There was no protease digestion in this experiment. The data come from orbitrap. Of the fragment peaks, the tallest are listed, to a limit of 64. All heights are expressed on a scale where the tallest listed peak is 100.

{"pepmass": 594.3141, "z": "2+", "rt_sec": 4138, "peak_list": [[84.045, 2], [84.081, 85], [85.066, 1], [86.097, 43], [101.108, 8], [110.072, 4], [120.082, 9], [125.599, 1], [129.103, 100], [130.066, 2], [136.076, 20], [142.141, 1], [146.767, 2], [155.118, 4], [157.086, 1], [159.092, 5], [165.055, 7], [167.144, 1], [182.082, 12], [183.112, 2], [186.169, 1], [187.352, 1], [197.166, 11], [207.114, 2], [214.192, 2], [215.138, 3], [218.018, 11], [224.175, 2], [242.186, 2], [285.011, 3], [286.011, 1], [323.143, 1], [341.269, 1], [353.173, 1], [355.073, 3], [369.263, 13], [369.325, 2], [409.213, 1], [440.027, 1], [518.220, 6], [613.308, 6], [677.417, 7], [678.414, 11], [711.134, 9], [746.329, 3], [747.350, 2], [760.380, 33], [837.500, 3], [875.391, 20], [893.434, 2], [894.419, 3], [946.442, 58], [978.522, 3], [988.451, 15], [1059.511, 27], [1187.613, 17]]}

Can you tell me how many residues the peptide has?
Peptide length = 10 residues.

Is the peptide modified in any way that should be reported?
No reportable modification.

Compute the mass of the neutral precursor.
The expression (m/z − 1.00728) × 2 evaluates to 1186.614 Da.

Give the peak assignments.
182.08 -> y1 +Y, 409.21 -> y3 +AR, 613.31 -> y5 +GF, 760.38 -> y6 +F, 875.39 -> y7 +D, 946.44 -> y8 +A, 1059.51 -> y9 +I, 242.19 -> b2 +KI, 224.18 -> b2-H2O, 101.11 -> a1, 214.19 -> a2, 1187.61 -> p, 84.08 -> Imm-K-NH3, 86.10 -> Imm-L/I, 120.08 -> Imm-F, 136.08 -> Imm-Y

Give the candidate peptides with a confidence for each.
KIADFGFARY
Confidence: 99%